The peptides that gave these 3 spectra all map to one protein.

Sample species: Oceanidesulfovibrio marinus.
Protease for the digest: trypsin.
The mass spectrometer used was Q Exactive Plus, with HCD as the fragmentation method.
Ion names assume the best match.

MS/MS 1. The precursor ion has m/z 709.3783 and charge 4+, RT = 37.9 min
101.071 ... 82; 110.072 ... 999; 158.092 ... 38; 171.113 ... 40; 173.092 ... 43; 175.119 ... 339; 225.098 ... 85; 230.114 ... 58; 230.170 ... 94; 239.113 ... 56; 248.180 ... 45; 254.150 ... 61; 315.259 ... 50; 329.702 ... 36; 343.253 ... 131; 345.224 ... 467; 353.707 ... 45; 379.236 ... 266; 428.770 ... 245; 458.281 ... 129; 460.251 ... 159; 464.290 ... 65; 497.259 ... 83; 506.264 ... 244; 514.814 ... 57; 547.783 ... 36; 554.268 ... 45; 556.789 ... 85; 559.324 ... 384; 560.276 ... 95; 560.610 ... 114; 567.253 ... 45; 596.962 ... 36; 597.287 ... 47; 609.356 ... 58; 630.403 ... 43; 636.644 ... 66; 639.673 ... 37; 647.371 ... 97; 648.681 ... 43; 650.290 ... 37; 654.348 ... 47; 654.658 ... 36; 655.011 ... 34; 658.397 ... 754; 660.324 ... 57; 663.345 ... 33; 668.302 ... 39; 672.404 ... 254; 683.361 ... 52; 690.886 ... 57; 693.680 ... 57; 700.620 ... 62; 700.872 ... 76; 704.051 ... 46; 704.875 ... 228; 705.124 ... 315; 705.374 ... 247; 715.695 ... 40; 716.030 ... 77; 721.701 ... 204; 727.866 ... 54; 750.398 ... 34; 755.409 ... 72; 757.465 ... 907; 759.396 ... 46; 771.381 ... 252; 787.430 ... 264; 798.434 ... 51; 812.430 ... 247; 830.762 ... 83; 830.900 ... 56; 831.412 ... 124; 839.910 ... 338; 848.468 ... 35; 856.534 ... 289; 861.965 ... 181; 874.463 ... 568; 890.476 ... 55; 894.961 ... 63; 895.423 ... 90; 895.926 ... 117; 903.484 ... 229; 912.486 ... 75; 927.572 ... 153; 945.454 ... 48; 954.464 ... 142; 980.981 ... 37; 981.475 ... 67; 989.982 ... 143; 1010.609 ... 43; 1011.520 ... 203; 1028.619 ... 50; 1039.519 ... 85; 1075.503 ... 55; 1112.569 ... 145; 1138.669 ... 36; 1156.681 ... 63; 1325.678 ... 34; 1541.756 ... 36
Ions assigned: 175.119 is y1+ +R, 345.224 is y3+ +AV, 460.251 is y4+ +D, 672.404 is y6+ +LV, 787.430 is y7+ +D, 874.463 is y8+ +S, 1011.520 is y9+ +H, 506.264 is y9++, 1112.569 is y10+ +T, 556.789 is y10++, 1325.678 is y12+ +NV, 663.345 is y12++, 727.866 is y13++ +E, 1541.756 is y14+ +S, 771.381 is y14++, 839.910 is y15++ +H, 560.276 is y15+++, 954.464 is y17++ +TQ, 636.644 is y17+++, 989.982 is y18++ +A, 660.324 is y18+++, 1039.519 is y19++ +V, 831.412 is y23+++, 343.253 is b1+ +(+229.16)-I, 458.281 is b2+ +D, 559.324 is b3+ +T, 658.397 is b4+ +V, 757.465 is b5+ +V, 856.534 is b6+ +V, 927.572 is b7+ +A, 1028.619 is b8+ +T, 1156.681 is b9+ +Q, 647.371 is b10++ +H, 690.886 is b11++ +S, 755.409 is b12++ +E, 812.430 is b13++ +N, 861.965 is b14++ +V, 912.486 is b15++ +T, 654.348 is b16+++ +H, 683.361 is b17+++ +S, 721.701 is b18+++ +D, 759.396 is b19+++ +L, 830.762 is b21+++ +VD, 158.092 is y1-NH3+, 497.259 is y9-H2O++, 547.783 is y10-H2O++, 830.900 is y15-H2O++, 895.423 is y16-NH3++, 945.454 is y17-H2O++, 980.981 is y18-H2O++, 981.475 is y18-NH3++, 1010.609 is b8-H2O+, 1138.669 is b9-H2O+, 903.484 is b15-H2O++, 315.259 is a1+, 630.403 is a4+, 704.875 is precursor-H2O++++, 705.124 is precursor-NH3++++, 171.113 is VA internal, 173.092 is AT internal, 225.098 is HS internal, 230.114 is TQ internal, 239.113 is TH internal, 101.071 is imm(Q), 110.072 is imm(H), 230.170 is tag ion, 560.610 is y15+++ isotope, 705.374 is precursor-NH3++++ isotope, 895.926 is y16-NH3++ isotope
Assignment: (+229.16)-IDTVVVATQHSENVTHSDLVDAVR (confident, 99%)

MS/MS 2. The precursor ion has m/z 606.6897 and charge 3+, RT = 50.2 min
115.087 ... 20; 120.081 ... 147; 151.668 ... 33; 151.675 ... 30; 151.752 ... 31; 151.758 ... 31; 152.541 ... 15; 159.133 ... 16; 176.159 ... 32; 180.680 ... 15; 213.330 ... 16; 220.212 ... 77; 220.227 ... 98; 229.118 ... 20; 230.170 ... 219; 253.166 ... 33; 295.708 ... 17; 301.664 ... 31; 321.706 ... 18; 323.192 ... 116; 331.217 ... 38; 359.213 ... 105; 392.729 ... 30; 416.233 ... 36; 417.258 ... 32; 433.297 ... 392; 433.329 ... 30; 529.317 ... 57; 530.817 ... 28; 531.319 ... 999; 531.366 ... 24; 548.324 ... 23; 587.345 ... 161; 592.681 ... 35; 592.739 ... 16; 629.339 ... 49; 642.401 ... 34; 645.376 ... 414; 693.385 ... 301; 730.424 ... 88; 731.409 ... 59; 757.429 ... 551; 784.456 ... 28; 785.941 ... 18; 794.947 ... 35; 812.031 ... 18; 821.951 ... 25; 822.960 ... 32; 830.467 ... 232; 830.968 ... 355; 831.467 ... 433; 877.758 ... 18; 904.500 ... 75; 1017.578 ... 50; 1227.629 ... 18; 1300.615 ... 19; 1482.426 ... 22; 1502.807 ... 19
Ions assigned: 433.297 is y2+ +GK(+229.16), 548.324 is y3+ +D, 645.376 is y4+ +P, 323.192 is y4++, 531.319 is y7++ +FLR, 730.424 is y11++, 359.213 is b1+ +(+229.16)-E, 416.233 is b2+ +G, 529.317 is b3+ +I, 642.401 is b4+ +L, 757.429 is b5+ +D, 904.500 is b6+ +F, 1017.578 is b7+ +L, 587.345 is b8++ +R, 693.385 is b10++ +PD, 784.456 is y5-NH3+, 392.729 is y5-NH3++, 331.217 is a1+, 229.118 is LD internal, 417.258 is FLR internal, 120.081 is imm(F), 230.170 is tag ion
Assignment: (+229.16)-EGILDFLRPDGK(+229.16) (confident, 99%)

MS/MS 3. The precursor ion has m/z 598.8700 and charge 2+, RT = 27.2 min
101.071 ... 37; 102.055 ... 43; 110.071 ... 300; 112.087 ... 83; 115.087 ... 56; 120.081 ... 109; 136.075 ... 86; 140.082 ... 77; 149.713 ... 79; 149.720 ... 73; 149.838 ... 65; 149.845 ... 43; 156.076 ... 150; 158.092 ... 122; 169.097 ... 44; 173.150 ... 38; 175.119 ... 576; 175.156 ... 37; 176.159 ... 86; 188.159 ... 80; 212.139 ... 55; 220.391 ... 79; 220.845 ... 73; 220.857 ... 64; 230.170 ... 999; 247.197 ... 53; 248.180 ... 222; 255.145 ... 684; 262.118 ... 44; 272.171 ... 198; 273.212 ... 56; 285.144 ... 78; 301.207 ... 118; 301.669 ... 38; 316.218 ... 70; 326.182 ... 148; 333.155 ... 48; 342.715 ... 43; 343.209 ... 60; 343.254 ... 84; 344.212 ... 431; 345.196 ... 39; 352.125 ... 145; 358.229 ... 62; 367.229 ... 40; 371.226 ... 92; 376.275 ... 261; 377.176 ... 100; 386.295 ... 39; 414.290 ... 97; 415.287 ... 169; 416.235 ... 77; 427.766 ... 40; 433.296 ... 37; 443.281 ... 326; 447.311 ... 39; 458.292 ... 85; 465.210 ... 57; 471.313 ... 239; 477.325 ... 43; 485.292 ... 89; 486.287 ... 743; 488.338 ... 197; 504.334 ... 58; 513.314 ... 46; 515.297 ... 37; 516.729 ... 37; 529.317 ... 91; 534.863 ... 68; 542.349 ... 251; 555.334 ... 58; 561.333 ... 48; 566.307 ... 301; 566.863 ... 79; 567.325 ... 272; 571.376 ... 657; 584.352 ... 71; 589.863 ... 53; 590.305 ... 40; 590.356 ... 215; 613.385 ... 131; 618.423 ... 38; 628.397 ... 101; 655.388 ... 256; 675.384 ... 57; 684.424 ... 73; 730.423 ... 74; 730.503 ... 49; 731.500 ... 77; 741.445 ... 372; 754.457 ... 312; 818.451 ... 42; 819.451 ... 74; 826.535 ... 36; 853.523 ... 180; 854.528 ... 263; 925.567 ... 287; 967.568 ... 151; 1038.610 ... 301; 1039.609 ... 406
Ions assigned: 175.119 is y1+ +R, 272.171 is y2+ +P, 343.209 is y3+ +A, 513.314 is y5+ +GL, 584.352 is y6+ +A, 655.388 is y7+ +A, 754.457 is y8+ +V, 853.523 is y9+ +V, 344.212 is b1+ +(+229.16)-N, 443.281 is b2+ +V, 542.349 is b3+ +V, 613.385 is b4+ +A, 684.424 is b5+ +A, 741.445 is b6+ +G, 854.528 is b7+ +L, 925.567 is b8+ +A, 158.092 is y1-NH3+, 255.145 is y2-NH3+, 326.182 is y3-NH3+, 567.325 is y6-NH3+, 316.218 is a1+, 415.287 is a2+, 826.535 is a7+, 589.863 is precursor-H2O++, 590.356 is precursor-NH3++, 112.087 is imm(R-NH3), 230.170 is tag ion
Assignment: (+229.16)-NVVAAGLAPR (confident, 99%)

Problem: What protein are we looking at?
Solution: S-adenosylmethionine synthase (metK, A0A6P1ZJX8).

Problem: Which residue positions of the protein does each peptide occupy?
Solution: EGILDFLRPDGK (159-170), IDTVVVATQHSENVTHSDLVDAVR (185-208), NVVAAGLAPR (289-298).

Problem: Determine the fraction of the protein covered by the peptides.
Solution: Coverage = 46/389 residues = 12%.